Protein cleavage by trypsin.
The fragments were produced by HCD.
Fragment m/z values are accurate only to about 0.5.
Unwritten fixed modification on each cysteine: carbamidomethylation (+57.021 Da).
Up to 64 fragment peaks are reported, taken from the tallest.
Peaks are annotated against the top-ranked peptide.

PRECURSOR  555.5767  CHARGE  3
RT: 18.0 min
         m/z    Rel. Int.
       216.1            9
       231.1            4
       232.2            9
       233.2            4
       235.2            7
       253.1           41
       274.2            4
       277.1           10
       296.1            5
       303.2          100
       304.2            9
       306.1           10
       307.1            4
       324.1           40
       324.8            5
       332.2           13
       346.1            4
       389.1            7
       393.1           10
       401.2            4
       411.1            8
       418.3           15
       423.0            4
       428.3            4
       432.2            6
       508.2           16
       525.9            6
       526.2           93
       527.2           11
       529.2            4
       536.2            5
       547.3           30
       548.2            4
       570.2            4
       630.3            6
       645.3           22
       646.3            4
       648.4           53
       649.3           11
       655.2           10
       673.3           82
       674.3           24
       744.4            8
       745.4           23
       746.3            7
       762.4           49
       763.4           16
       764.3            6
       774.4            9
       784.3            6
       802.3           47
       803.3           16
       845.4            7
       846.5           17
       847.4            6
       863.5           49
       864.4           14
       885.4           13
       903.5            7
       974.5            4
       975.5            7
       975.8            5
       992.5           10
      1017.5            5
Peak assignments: b2-H2O (235.2), b2 (253.1), y4++ (274.2), a3 (296.1), y2 (303.2), b3-H2O (306.1), b3 (324.1), b4-H2O (393.1), y3-NH3 (401.2), b4 (411.1), y3 (418.3), b5-H2O (508.2), b5 (526.2), b5 iso1 (527.2), y4 (547.3), y4 iso1 (548.2), y9++ (570.2), y5-H2O (630.3), a6 (645.3), y5 (648.4), y5 iso1 (649.3), b6-H2O (655.2), b6 (673.3), b6 iso1 (674.3), y8-H2O (974.5), y8-NH3 (975.5), y8 (992.5), b9 (1017.5)
Match: HDASDFDTQTEDKR 99%
Molecular formula: C67H101N21O29; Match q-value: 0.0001; Neutral mass: 1663.708 Da